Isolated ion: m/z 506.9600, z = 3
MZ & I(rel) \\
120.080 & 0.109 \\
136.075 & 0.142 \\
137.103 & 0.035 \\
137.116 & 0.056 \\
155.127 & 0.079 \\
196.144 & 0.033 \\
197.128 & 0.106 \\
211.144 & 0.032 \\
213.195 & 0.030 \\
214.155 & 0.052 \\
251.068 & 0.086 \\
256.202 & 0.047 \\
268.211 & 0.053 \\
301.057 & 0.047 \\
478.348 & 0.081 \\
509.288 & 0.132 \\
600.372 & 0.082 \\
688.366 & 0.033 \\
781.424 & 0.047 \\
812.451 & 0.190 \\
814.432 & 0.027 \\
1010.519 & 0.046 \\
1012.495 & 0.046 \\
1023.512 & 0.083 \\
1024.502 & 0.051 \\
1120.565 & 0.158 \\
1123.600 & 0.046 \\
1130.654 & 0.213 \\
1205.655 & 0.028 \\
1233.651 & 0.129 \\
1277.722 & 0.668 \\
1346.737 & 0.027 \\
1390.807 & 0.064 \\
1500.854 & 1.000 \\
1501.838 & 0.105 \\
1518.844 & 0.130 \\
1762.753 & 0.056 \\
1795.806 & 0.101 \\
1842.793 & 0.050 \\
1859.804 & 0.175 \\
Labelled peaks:
y_1 +K[Label:13C(6)15N(2)]: 155.127
y_2 +L: 268.211
y_4 +PL: 478.348
y_8++: 509.288
y_9 +L: 1130.654
y_10 +F: 1277.722
y_11 +I: 1390.807
y_1-H2O: 137.116
b_8-H2O: 1023.512
b_8-NH3: 1024.502
b_9-H2O: 1120.565
b_10-H2O: 1233.651
b_11-H2O: 1346.737
a_2: 214.155
PL internal: 211.144
immonium F: 120.080
Peptide call: QIFLR[Label:13C(6)15N(4)]DEEPLLK[Label:13C(6)15N(2)]
Confidence in the match: 0.99
Modifications: a heavy SILAC label on R5 and a heavy SILAC label on K12; Molecular formula: C57[13C]12H113N11[15N]6O20; Error: +0.6 ppm; Matched intensity: 43%; Species: Homo sapiens; Precursor neutral mass: 1517.858 Da; Residues whose order the peaks leave open: R5-E8, P9-L10

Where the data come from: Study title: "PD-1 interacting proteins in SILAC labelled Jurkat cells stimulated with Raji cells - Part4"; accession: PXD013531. The material is from Homo sapiens. Sample details: strain: Jurkat T cells with heavy-labelled Raji B cells; material: PD-1-OST affinity-purified complexes from cell lysate; extract: Strep-Tactin affinity purification. Digestion: trypsin. Measured on Orbitrap Fusion Lumos. The software merged each recognised isotope cluster into one peak at charge 1.